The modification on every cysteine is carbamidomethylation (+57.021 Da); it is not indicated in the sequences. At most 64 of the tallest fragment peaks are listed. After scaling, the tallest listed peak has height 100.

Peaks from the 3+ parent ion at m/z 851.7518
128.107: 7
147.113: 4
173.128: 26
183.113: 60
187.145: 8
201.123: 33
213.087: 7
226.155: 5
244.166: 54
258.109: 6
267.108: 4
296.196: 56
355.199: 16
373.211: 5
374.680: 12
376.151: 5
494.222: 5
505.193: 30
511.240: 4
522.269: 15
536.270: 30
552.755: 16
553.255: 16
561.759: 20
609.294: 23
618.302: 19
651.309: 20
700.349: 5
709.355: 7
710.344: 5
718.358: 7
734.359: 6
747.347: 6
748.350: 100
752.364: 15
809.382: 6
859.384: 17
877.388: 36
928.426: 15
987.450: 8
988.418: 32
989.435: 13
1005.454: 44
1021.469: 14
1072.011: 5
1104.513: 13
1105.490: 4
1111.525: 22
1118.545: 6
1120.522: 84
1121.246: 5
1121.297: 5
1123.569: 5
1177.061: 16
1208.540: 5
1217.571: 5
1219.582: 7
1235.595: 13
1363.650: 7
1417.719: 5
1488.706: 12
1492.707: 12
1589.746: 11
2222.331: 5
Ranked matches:
  VTLPSSIHETGPDTIQEPDYEPK (high)
Modifications: none; Formula: C112H173N27O41; Calculated mass: 2552.2282 Da; Bonds covered: 16 of 22; Observed mass: 2552.234 Da
Fragment assignments: 147.113 is y1, 173.128 is a2, 183.113 is b2-H2O, 201.123 is b2, 213.087 is int PD, 226.155 is y2-H2O, 244.166 is y2, 258.109 is int QE, 267.108 is int HE, 296.196 is b3-H2O, 355.199 is y3-H2O, 373.211 is y3, 374.680 is y6 2+, 376.151 is int PDY, 494.222 is y8-H2O 2+, 505.193 is int EPDY, 522.269 is int PSSIH, 536.270 is y4, 651.309 is y5, 709.355 is b14-H2O 2+, 718.358 is b14 2+, 747.347 is y20 3+, 748.350 is y6, 859.384 is y7-H2O, 877.388 is y7, 928.426 is y16 2+, 987.450 is y8-H2O, 988.418 is y8-NH3, 1005.454 is y8, 1072.011 is y19 2+, 1111.525 is y20-H2O 2+, 1118.545 is y9, 1120.522 is y20 2+, 1177.061 is y21 2+, 1219.582 is y10, 1417.719 is b14-H2O, 1488.706 is y13, 1589.746 is y14

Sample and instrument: The sample under study is from Homo sapiens. Fragmentation type: HCD.